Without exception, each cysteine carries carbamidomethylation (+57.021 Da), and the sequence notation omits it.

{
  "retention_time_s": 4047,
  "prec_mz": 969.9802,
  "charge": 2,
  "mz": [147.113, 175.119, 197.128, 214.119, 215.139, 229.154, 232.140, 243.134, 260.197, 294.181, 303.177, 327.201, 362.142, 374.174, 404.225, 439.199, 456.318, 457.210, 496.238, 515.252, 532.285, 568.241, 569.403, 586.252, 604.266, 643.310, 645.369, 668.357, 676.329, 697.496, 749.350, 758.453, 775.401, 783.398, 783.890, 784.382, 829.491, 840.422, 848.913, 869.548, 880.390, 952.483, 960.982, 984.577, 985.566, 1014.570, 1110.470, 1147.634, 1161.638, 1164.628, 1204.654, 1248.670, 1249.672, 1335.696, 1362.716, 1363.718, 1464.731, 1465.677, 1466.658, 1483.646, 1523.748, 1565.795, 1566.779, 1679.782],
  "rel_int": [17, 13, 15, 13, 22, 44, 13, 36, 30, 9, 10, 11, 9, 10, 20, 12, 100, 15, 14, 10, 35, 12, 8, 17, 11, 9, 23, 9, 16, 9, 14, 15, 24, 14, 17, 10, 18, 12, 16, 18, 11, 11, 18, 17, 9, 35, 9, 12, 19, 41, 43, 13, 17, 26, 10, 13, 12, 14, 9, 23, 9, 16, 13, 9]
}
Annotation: {"456.318": "y4", "1204.654": "y11", "243.134": "b2", "260.197": "y2", "1335.696": "y12", "1483.646": "b13", "215.139": "a2", "869.548": "y8", "960.982": "precursor-H2O++", "586.252": "b5-H2O", "984.577": "y9", "147.113": "y1", "1565.795": "y14", "848.913": "y15++", "197.128": "int. PV", "457.210": "b4-H2O", "783.398": "y14++", "1147.634": "y10", "1464.731": "y13", "604.266": "b5", "374.174": "b3", "668.357": "y12++", "697.496": "y6", "1679.782": "b15", "569.403": "y5"}
What it could be:
1) ELMTEMGYDGDKIPVIK, probability 99%
Modifications: none | Monoisotopic mass: 1937.9478 Da | Intensity explained: 46% | Backbone bonds with an ion: 13 of 16 | Source protein: Elongation factor Tu (100121273, A0A7M7H1V9) | Precursor neutral mass: 1937.946 Da
Probable co-eluting peptide: AVDECNSFGQALIQTAGR (2+, m/z 968.96): y1 175.119, y2 232.140, y3 303.177, y4 404.225, y5 532.285, y6 645.369, y7 758.453, y8 829.491, y10 1014.570, y11 1161.638, y12 1248.670, y13 1362.716

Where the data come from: Material from Nasonia vitripennis was analysed. The proteins had been digested by trypsin. The instrument in this experiment was Q Exactive HF.